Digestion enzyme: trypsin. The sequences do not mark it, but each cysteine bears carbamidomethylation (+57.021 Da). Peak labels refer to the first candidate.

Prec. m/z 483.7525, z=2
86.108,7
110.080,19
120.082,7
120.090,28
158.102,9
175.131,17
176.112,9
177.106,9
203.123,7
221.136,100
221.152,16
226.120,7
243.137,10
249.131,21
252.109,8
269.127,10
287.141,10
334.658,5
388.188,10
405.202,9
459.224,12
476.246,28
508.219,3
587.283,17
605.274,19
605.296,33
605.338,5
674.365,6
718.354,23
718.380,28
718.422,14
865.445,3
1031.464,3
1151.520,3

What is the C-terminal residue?
Arginine [R].

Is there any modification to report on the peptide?
No modification to report.

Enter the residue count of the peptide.
8 residues in total.

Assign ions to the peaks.
120.082: imm(F)
388.188: y3-NH3
405.202: y3
459.224: y4-NH3
476.246: y4
587.283: y5-H2O
605.296: y5
718.380: y6
865.445: y7

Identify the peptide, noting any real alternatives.
- TFIEATER, confident, 99%

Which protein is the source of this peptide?
Lipopolysaccharide biosynthesis protein (B0X69_03475, A0A4Y4WZQ6, Helicobacter pylori), residues 400 to 407 (shared; other genes: 82).